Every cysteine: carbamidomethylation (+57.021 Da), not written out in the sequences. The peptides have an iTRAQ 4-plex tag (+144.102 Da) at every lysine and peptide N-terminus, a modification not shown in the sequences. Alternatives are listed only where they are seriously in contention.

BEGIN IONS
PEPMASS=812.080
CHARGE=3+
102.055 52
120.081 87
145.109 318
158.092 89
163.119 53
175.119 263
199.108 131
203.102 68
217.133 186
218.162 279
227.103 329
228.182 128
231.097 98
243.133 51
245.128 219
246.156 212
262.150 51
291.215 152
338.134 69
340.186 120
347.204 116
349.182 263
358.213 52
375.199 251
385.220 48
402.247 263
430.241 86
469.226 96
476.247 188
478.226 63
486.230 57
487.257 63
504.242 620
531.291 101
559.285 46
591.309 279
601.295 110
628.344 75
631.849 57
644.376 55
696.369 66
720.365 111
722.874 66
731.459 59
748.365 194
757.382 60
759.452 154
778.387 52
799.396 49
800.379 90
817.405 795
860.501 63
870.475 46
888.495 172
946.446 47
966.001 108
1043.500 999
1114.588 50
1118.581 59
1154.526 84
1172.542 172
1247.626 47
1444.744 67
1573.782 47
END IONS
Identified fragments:
102.055: E immonium
120.081: F immonium
145.109: cleaved tag
158.092: y1-NH3+
175.119: y1+
199.108: int(EP-CO)
217.133: int(PF-CO)
218.162: a1+
227.103: int(EP)
243.133: int(IE)
245.128: int(PF)
246.156: b1+
262.150: y2+
340.186: int(PEL)
347.204: a2+
349.182: y3+
358.213: int(PFI)
375.199: b2+
402.247: int(EK)
469.226: int(EPEL)
476.247: a3+
478.226: y4+
486.230: b3-H2O+
487.257: int(EPFI)
504.242: b3+
531.291: int(EKE)
591.309: y5+
601.295: b4+
628.344: int(EKEP)
631.849: b8++
644.376: int(IEKE)
696.369: b9++
720.365: a5+
722.874: y11++
748.365: b5+
759.452: int(PFIEK)
778.387: y12-H2O++
799.396: y7-H2O+
800.379: y7-NH3+
817.405: y7+
888.495: int(PFIEKE)
946.446: y8+
966.001: y15++
1043.500: y9+
1154.526: y10-H2O+
1172.542: y10+
1444.744: y11+
1573.782: y12+
Matches:
1) TEEPFIEKEPEPELESSR: 99%
Theoretical neutral mass: 2433.2155 Da
Matched intensity: 88%
Backbone bonds with an ion: 16 of 17
Species: Mus musculus

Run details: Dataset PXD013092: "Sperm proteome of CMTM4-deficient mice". The sample originates from Mus musculus. Conditions of this sample: material: sperm; itraq mix: Cmtm4 knockout and wild type. Cleavage enzyme: trypsin. Instrument of acquisition: Q Exactive.